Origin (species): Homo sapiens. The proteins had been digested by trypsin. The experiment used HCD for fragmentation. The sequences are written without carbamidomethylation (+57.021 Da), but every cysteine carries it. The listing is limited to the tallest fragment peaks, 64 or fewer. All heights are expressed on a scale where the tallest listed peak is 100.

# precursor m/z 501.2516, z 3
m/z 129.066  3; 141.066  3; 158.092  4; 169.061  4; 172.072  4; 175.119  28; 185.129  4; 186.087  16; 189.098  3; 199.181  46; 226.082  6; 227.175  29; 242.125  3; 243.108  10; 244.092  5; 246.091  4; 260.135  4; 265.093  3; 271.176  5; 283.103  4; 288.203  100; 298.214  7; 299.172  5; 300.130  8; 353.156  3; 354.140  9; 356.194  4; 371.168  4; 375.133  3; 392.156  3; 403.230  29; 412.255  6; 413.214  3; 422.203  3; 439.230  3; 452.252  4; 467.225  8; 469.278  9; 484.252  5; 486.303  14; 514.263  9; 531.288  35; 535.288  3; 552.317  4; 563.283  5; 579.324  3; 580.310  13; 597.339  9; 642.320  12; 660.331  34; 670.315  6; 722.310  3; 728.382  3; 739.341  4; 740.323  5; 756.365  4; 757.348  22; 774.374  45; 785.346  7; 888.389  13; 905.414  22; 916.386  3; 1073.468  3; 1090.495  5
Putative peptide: ILANGQMNEQDIR
Match confidence: 0.99
Close rivals: -
Mods: none | Formula: C61H104N20O22S | Theoretical neutral mass: 1500.7355 Da | Precursor error: -1.7 ppm | Cleavages seen: 11 of 12 | From protein: Dual specificity mitogen-activated protein kinase kinase 5 (MAP2K5, Q13163) | Taxon: Homo sapiens | Measured neutral mass: 1500.733 Da
Assignments: 158.092 (y1-NH3) | 172.072 (int. NG) | 175.119 (y1) | 185.129 (int. LA) | 186.087 (int. AN) | 199.181 (a2) | 226.082 (int. NE-H2O) | 227.175 (b2) | 243.108 (int. ANG) | 244.092 (int. NE) | 246.091 (int. MN) | 271.176 (y2-NH3) | 288.203 (y2) | 298.214 (b3) | 299.172 (int. LAN) | 300.130 (int. NGQ) | 356.194 (int. LANG) | 371.168 (int. ANGQ) | 375.133 (int. MNE) | 403.230 (y3) | 412.255 (b4) | 452.252 (b5-NH3) | 469.278 (b5) | 514.263 (y4-NH3) | 531.288 (y4) | 579.324 (b6-H2O) | 580.310 (b6-NH3) | 597.339 (b6) | 642.320 (y5-H2O) | 660.331 (y5) | 728.382 (b7) | 756.365 (y6-H2O) | 757.348 (y6-NH3) | 774.374 (y6) | 888.389 (y7-NH3) | 905.414 (y7) | 1073.468 (y9-NH3) | 1090.495 (y9)